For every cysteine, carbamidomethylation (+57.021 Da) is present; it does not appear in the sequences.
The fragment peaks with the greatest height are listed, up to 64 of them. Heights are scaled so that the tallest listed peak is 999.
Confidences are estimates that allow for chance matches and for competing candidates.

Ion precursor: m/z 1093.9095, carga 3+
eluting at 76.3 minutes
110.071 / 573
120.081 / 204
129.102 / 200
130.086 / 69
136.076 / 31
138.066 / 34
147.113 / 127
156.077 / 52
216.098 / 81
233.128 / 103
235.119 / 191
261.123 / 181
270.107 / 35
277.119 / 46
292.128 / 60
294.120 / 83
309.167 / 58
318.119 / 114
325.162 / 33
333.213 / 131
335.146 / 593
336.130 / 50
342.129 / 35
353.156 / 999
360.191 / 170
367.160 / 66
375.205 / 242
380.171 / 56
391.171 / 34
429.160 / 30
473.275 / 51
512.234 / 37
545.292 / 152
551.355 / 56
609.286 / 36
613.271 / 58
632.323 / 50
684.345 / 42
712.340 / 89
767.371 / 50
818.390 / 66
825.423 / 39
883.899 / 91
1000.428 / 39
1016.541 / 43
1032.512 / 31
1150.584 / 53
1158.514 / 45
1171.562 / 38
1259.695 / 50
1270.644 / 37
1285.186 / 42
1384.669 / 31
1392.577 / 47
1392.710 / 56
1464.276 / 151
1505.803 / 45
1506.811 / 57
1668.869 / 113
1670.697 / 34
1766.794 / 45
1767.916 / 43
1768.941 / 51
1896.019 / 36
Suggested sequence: SQHPYVLTEDTLKVYLNKFRQSSPDSVK [99%]
Chemical formula: C147H231N39O46 | Error: +4.0 ppm | Protein: Collagen alpha-3(VI) chain (COL6A3, P12111) | Order not shown by the fragments: S1-Q2, P4-Y5, T8-L12, K13-V14, N17-K18, F19-S22, P24-D25, S26-V27
Assignments:
147.113 y(1)
333.213 y(3)
545.292 y(5)
632.323 y(6)
1150.584 y(10)
1392.710 y(12)
1505.803 y(13)
1668.869 y(14)
1896.019 y(16)
1464.276 y(25)²⁺
216.098 b(2)
353.156 b(3)
613.271 b(5)
712.340 b(6)
825.423 b(7)
1384.669 b(12)
129.102 y(1)-H2O
130.086 y(1)-NH3
335.146 b(3)-H2O
336.130 b(3)-NH3
325.162 a(3)
684.345 a(6)
233.128 internal PY-CO
235.119 internal HP
261.123 internal PY
360.191 internal PYV
473.275 internal PYVL
110.071 immonium H
120.081 immonium F
136.076 immonium Y
1506.811 y(13) isotope
Likely also present: SGFEPPGDIEFEDYTQPMK (2+), giving b(3) 292.128, y(3) 375.205, y(6) 767.371, y(9) 1158.514, y(15) 1766.794

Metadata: The sample under study is from Homo sapiens. Sample conditions: clinical group: histologically normal; time: adult; material: rectum; extract: basic reversed-phase peptide fractionation; method: basic reversed-phase fractionation, LTQ Orbitrap Elite; fraction: 05. The digesting enzyme was trypsin. Fragmented by HCD.